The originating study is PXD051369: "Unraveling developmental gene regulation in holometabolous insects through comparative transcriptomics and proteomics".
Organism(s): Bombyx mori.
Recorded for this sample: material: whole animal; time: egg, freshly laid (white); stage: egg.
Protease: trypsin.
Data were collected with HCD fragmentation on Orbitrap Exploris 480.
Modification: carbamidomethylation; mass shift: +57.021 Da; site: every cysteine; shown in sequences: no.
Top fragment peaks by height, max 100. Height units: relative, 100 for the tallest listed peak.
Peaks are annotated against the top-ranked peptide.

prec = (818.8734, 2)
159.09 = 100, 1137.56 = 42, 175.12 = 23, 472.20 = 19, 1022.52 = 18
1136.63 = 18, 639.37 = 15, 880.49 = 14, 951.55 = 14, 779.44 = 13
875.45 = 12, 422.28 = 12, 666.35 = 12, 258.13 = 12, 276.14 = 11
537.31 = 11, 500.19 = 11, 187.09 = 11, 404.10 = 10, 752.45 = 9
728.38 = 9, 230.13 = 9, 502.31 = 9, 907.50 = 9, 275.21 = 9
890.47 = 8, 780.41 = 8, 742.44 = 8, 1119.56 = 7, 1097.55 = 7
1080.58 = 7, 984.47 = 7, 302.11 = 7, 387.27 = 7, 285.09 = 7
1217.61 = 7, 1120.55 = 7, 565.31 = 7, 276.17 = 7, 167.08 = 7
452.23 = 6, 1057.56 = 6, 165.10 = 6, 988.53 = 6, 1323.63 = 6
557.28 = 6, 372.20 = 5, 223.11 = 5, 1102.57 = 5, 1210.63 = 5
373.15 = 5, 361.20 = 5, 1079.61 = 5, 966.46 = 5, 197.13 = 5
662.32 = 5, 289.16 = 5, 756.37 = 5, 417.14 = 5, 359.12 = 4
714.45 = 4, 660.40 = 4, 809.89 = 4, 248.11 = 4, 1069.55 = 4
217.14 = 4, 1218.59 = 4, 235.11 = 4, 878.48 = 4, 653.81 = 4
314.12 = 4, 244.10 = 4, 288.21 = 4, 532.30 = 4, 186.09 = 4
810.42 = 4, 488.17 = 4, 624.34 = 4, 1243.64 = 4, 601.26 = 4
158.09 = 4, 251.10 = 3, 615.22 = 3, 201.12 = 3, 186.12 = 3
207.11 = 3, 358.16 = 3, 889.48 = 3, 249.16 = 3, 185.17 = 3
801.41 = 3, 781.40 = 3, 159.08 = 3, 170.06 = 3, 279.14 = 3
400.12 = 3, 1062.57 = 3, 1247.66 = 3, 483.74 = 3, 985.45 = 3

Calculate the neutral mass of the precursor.
1635.732 Da [(m/z − 1.00728) × 2].

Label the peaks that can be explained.
159.09: imm W
275.21: y2
314.12: b3
358.16: int. LED
359.12: int. DDQ
417.14: int. WDD
422.28: y3
472.20: a4
500.19: b4
537.31: y4
615.22: b5
653.81: y10-NH3++
662.32: y10++
666.35: y5
779.44: y6
889.48: y7-H2O
890.47: y7-NH3
907.50: y7
1022.52: y8
1137.56: y9
1323.63: y10

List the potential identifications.
[Gln->pyro-Glu]-QMAWDDQLEDFKK - 0.99

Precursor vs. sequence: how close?
Computed m/z 818.8692, giving +5.1 ppm error.